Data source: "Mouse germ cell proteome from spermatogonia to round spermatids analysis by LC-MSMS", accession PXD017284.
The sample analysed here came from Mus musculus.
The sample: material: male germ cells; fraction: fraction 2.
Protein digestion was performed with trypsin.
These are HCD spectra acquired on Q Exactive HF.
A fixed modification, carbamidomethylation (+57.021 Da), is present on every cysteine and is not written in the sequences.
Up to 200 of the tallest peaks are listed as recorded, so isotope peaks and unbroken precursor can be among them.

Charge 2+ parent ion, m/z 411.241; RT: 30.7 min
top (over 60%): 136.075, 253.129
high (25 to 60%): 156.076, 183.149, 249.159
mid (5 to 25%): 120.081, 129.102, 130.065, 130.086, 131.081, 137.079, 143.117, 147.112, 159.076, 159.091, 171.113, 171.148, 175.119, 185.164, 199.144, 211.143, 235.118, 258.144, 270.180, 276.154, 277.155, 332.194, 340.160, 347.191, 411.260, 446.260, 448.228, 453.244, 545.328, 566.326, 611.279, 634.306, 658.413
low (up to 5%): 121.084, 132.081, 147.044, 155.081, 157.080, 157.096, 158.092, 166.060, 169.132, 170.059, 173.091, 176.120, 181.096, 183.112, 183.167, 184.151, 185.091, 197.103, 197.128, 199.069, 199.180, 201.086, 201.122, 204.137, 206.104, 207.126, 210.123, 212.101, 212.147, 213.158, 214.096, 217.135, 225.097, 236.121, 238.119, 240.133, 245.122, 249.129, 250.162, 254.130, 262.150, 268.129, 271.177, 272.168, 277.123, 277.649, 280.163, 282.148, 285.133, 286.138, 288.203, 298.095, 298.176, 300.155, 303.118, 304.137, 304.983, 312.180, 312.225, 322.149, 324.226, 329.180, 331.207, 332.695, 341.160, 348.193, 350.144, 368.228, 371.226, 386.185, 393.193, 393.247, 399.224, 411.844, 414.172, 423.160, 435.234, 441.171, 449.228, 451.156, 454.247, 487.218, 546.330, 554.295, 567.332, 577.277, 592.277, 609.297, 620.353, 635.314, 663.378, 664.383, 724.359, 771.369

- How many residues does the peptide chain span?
  7 amino acid residues.

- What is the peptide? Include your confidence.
  YLVVAEK, 0.99

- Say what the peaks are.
  imm(Y) (136.075) | a2 (249.159) | y3 (347.191) | y1 (147.112) | y5 (545.328) | y1-H2O (129.102) | y4 (446.260) | y2-H2O (258.144) | y2 (276.154) | y1-NH3 (130.086) | int(VVA) (270.180) | y6 (658.413) | imm(Y) isotope (137.079) | a2 isotope (250.162) | int(VAE) (300.155) | y3 isotope (348.193) | int(LVV) (312.225) | y5 isotope (546.330) | int(VVAE) (399.224) | y3-H2O (329.180)